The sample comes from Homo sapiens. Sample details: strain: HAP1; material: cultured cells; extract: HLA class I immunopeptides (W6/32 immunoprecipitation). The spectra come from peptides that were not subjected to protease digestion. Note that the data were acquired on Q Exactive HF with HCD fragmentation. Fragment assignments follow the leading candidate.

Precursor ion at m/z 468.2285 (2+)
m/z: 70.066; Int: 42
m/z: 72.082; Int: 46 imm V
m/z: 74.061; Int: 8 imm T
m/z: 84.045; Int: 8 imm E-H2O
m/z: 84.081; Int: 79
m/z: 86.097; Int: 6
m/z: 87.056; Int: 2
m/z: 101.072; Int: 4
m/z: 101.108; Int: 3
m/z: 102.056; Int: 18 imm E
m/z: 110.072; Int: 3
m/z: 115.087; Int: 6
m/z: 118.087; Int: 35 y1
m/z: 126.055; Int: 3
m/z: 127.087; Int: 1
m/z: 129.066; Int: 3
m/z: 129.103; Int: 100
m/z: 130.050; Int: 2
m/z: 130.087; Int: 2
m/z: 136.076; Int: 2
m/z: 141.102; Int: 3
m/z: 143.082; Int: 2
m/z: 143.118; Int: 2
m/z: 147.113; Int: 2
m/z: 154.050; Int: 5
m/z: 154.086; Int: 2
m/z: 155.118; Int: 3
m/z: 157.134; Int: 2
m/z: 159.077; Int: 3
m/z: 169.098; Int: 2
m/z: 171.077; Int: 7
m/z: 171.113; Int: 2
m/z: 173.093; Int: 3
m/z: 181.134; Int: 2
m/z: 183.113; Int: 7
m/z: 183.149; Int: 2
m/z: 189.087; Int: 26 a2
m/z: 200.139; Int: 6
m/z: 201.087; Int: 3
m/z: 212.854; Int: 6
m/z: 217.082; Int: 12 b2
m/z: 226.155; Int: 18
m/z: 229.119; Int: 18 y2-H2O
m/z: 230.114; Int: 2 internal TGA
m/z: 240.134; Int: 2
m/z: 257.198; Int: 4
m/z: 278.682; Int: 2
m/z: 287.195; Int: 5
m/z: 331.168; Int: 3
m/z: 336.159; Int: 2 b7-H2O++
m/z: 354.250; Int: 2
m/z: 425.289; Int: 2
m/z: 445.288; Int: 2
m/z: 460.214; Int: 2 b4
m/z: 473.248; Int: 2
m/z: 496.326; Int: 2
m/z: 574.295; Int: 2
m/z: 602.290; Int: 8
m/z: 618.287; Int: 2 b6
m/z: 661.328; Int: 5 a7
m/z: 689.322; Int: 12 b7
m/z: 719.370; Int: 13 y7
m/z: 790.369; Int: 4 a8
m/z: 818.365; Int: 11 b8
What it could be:
* SESRTGAEV (prob. 70%)
* SETRQSEV (prob. 30%)
Neutral mass: 934.442 Da